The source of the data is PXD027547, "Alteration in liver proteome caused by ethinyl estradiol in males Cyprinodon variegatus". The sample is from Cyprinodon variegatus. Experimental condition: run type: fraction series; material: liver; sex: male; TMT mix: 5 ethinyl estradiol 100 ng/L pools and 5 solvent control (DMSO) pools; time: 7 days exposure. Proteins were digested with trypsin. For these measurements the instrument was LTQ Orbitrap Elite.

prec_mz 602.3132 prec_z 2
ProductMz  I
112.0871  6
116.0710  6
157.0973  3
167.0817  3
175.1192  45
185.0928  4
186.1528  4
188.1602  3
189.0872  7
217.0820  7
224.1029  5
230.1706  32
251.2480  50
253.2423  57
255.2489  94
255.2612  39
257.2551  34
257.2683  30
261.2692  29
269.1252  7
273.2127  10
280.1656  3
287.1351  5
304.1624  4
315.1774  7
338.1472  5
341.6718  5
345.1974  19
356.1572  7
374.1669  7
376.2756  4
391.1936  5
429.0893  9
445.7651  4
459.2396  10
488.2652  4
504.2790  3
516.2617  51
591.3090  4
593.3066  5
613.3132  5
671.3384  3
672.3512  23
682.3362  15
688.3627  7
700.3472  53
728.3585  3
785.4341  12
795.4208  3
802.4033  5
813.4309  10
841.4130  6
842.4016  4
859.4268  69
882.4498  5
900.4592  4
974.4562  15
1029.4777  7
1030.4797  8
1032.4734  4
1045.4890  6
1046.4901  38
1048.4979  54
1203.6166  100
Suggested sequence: (tmt)-DGGGPSLSER - 0.99
Calculated monoisotopic mass: 1202.6094 Da | Explained intensity: 49% | Cleavages seen: 9 of 9 | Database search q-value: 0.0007 | Protein match: Malectin (A0A3Q2DXQ0) | Location: 27-36 | Organism: Cyprinodon variegatus | Measured neutral mass: 1202.612 Da | Termini: one end was not made by the enzyme
Ions assigned: y1 at 175.1192, y2 at 304.1624, y3 at 391.1936, y4 at 504.2790, y5 at 591.3090, y6 at 688.3627, y8 at 802.4033, y9 at 859.4268, b1 at 345.1974, b3 at 459.2396, b4 at 516.2617, b5 at 613.3132, b6 at 700.3472, b7 at 813.4309, b8 at 900.4592, y2-NH3 at 287.1351, y3-NH3 at 374.1669, y6-NH3 at 671.3384, y7-NH3 at 728.3585, y9-H2O at 841.4130, y9-NH3 at 842.4016, b6-H2O at 682.3362, b7-H2O at 795.4208, b8-H2O at 882.4498, a4 at 488.2652, a6 at 672.3512, a7 at 785.4341, precursor-H2O 2+ at 593.3066, precursor at 1203.6166, int. GGGP at 269.1252, Imm-R-NH3 at 112.0871, tag ion at 230.1706